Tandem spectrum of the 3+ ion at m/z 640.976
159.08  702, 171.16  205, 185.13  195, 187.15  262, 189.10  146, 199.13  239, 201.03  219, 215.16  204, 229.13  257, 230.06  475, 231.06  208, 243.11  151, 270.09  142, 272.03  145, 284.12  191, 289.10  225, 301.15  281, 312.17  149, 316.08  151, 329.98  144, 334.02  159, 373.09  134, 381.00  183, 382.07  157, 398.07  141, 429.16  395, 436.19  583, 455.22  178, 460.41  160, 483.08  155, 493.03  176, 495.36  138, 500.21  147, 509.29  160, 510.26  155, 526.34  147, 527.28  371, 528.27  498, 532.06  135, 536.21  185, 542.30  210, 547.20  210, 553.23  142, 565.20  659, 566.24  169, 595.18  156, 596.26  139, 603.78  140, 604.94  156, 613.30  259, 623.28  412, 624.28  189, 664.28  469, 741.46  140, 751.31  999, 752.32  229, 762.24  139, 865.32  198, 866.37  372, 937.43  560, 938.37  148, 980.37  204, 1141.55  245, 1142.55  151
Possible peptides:
1) TSYSELVGFWSVEFGGR - high, 99%
PTMs: none; Elemental formula: C89H125N21O27; Theoretical neutral mass: 1919.9054 Da; Matched intensity: 36%; Bond coverage: 8 of 16; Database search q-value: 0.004; Protein: Protein NipSnap homolog 3B (NIPSNAP3B, Q9BS92); Location: 64-80; Observed mass: 1919.906 Da
Annotated peaks: 289.10 (y3) | 436.19 (y4) | 565.20 (y5) | 664.28 (y6) | 751.31 (y7) | 937.43 (y8) | 1141.55 (y10) | 189.10 (b2) | 493.03 (b9^2) | 547.20 (y5-H2O) | 159.08 (immonium W) | 566.24 (y5 13C) | 752.32 (y7 13C) | 938.37 (y8 13C) | 1142.55 (y10 13C)

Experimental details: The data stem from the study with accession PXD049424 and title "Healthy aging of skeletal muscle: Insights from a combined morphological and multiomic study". Species sampled: Homo sapiens. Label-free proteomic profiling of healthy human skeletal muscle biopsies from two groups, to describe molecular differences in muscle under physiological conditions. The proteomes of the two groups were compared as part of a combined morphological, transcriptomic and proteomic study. Experimental condition: material: skeletal muscle biopsy; clinical group: healthy (no neuromuscular disorder); extract: whole tissue protein lysate, tryptic digest. Digest: trypsin. Measured on Orbitrap Fusion Lumos (HCD). Fragment m/z values are accurate only to about 0.5.